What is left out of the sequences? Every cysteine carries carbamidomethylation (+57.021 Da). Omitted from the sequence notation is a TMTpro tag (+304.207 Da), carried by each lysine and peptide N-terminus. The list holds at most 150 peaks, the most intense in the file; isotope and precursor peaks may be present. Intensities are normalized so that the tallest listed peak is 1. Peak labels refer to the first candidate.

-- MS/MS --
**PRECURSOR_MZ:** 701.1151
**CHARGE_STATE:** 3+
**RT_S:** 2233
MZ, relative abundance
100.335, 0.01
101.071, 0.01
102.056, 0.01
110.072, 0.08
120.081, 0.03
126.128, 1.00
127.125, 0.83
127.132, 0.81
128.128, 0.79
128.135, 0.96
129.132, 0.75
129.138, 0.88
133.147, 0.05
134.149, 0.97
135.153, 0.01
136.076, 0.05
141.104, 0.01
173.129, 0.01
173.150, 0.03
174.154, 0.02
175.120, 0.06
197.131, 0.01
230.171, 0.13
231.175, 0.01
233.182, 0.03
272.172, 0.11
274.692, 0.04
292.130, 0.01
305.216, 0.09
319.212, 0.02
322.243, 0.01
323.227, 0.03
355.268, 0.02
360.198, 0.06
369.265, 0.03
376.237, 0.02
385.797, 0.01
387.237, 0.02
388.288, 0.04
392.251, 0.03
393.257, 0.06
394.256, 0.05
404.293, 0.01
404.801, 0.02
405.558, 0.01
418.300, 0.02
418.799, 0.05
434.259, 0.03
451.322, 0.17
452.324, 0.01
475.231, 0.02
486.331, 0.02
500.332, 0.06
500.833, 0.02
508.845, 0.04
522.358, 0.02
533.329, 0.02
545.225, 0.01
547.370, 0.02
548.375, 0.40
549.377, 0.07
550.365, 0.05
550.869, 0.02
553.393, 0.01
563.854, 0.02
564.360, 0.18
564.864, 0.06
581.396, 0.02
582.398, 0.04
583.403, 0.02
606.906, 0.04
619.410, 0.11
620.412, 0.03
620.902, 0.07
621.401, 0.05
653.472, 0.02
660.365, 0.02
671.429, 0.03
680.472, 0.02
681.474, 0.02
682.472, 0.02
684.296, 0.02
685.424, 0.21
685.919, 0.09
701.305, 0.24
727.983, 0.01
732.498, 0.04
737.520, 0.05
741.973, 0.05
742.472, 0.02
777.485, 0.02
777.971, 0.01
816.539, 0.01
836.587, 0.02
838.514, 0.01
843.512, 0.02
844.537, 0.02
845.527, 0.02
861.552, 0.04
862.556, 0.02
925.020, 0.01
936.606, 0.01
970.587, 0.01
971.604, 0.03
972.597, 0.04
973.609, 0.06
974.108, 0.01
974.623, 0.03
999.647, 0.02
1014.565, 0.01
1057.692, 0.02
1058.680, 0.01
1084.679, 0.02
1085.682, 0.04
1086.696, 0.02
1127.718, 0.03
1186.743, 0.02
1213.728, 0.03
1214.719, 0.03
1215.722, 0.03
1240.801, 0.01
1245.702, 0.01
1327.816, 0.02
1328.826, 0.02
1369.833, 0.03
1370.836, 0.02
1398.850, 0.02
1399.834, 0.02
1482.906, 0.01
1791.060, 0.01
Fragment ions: 451.322 -> y1 | 548.375 -> y2 | 274.692 -> y2^2+ | 619.410 -> y3 | 732.498 -> y4 | 861.552 -> y5 | 737.520 -> b1 | 369.265 -> b1^2+ | 836.587 -> b2 | 418.799 -> b2^2+ | 999.647 -> b3 | 500.332 -> b3^2+ | 1127.718 -> b4 | 564.360 -> b4^2+ | 1240.801 -> b5 | 620.902 -> b5^2+ | 1369.833 -> b6 | 685.424 -> b6^2+ | 1482.906 -> b7 | 741.973 -> b7^2+ | 777.485 -> b8^2+ | 1084.679 -> y7-18 | 292.130 -> int. YQ | 101.071 -> imm. Q | 102.056 -> imm. E | 136.076 -> imm. Y | 305.216 -> cleaved tag | 126.128 -> reporter | 127.125 -> reporter | 127.132 -> reporter | 128.128 -> reporter | 128.135 -> reporter | 129.132 -> reporter | 129.138 -> reporter | 133.147 -> reporter | 134.149 -> reporter | 135.153 -> reporter | 452.324 -> y1 isotope | 500.833 -> b3^2+ isotope | 549.377 -> y2 isotope | 564.864 -> b4^2+ isotope | 620.412 -> y3 isotope | 621.401 -> b5^2+ isotope | 742.472 -> b7^2+ isotope | 862.556 -> y5 isotope | 1370.836 -> b6 isotope
Suggested sequence: KVYQIELAPK
Chance of being right: 99%
Molecular formula: C80[13C]21H168N16[15N]6O24 | Calculated mass: 2100.3128 Da | Share of listed intensity explained: 79% | Cleavages seen: 9 of 9 | From protein: Serine/threonine-protein kinase MRCK beta (Cdc42bpb, Q7TT50)

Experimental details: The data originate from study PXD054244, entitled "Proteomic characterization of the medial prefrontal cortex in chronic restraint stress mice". The sample derives from Mus musculus. The digestion used trypsin. Measurements were performed with Orbitrap Fusion Lumos as the instrument.